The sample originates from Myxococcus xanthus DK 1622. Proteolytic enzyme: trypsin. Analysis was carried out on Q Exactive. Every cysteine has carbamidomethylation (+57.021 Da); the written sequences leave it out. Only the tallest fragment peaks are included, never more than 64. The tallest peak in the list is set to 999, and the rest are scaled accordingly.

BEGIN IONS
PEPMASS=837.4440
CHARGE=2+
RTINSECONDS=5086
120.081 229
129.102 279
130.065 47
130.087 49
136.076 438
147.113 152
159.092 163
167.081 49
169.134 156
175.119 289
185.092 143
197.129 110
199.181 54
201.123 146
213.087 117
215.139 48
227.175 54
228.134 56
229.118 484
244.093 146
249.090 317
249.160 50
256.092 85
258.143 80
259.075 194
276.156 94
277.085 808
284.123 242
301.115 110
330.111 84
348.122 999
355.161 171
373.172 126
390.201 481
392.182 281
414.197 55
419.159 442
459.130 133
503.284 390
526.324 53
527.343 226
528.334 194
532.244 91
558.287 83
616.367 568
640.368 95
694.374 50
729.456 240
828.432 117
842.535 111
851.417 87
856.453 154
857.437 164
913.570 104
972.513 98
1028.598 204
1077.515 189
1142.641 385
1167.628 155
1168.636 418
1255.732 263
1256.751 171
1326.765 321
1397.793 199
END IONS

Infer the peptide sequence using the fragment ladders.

The precursor sits at m/z 837.4440 with charge 2+, so the neutral mass is 1672.873 Da.

y series read C-terminus first; origin at water plus a proton (19.018):
y1 147.113: +128.095 = K
y2 276.156: +129.043 = E
y3 390.201: +114.045 = N
y4 503.284: +113.083 = L/I
y5 616.367: +113.083 = L/I
y6 729.456: +113.089 = L/I
y7 842.535: +113.079 = L/I
y8 913.570: +71.035 = A
y9 1028.598: +115.028 = D
y10 1142.641: +114.043 = N
y11 1255.732: +113.091 = L/I
y12 1326.765: +71.033 = A
y13 1397.793: +71.028 = A
Last y -> MH+ (whole peptide): 276.09 = a gap that could be E + M(+15.99)

b ladder (N-terminus first), start = proton (1.007):
b2 277.085: +276.078 = a gap that could be E + M(+15.99)
b3 348.122: +71.037 = A
b4 419.159: +71.037 = A
b5 532.244: +113.085 = L/I

Reading, N- to C-terminus: <276.078>AALNDALLLLNEK (unresolved stretches are given as masses). Leu and Ile weigh the same, so both are written L.

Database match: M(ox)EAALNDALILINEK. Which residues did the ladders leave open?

276.078 = M(ox)E (calculated 276.078)
The peptide's calculated mass is 1672.871 Da.

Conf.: 0.99
Fragment matches:
- y1, 147.113
- y2, 276.156
- y3, 390.201
- y4, 503.284
- y5, 616.367
- y6, 729.456
- y7, 842.535
- y8, 913.570
- y9, 1028.598
- y10, 1142.641
- y11, 1255.732
- y12, 1326.765
- y13, 1397.793
- b2, 277.085
- b3, 348.122
- b4, 419.159
- b5, 532.244
- y1-18, 129.102
- y1-17, 130.087
- y2-18, 258.143
- y3-17, 373.172
- b2-64, 213.087
- b2-18, 259.075
- b3-64, 284.123
- b3-18, 330.111
- b4-64, 355.161
- a2, 249.090
- parent-18(2+), 828.432
- internal LI-28, 199.181
- internal LI, 227.175
- internal LN, 228.134
- internal NE, 244.093
- internal NDA, 301.115
- internal ALND, 414.197